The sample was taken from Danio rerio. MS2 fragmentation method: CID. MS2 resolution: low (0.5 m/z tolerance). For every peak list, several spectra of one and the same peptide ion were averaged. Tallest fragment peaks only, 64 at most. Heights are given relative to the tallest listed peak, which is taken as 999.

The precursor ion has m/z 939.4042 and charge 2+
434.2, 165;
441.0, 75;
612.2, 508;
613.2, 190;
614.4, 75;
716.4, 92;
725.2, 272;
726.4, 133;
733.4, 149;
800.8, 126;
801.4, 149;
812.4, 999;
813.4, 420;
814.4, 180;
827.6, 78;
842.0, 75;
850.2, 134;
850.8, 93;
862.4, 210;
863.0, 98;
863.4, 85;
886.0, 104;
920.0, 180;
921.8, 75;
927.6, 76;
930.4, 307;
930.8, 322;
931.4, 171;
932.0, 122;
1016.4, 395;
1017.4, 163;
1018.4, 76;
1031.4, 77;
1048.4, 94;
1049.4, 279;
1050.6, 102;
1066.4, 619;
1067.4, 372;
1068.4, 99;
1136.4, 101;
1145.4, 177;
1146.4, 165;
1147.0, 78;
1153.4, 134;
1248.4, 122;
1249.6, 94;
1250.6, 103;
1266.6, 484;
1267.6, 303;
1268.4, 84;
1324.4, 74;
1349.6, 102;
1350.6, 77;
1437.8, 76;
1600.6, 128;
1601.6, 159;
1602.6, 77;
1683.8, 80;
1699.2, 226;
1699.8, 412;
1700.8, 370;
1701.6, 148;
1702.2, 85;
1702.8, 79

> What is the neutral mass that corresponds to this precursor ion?
1876.794 Da, i.e. (m/z − 1.00728) × 2.

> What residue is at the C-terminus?
It is cysteine (C).

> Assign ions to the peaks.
[(441.0, "y3"), (612.2, "y5"), (613.2, "y5 isotope"), (716.4, "b7-NH3"), (725.2, "y6"), (733.4, "b7"), (812.4, "y7"), (813.4, "y7 isotope"), (862.4, "b8"), (930.8, "prec-H2O(2+)"), (1016.4, "y9"), (1017.4, "y9 isotope"), (1048.4, "b10-H2O"), (1049.4, "b10-NH3"), (1050.6, "b10-NH3 isotope"), (1066.4, "b10"), (1067.4, "b10 isotope"), (1136.4, "b11-NH3"), (1145.4, "y10"), (1153.4, "b11"), (1248.4, "b12-H2O"), (1249.6, "b12-H2O isotope"), (1266.6, "b12"), (1267.6, "b12 isotope"), (1349.6, "y12"), (1350.6, "y12 isotope"), (1437.8, "b14"), (1600.6, "b15"), (1699.8, "b16"), (1700.8, "b16 isotope")]

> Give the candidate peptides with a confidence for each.
#1 NEGLDGFEGFSIGNYVC(cam) | 99%

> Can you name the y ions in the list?
y3, y5, y6, y7, y9, y10 and y12.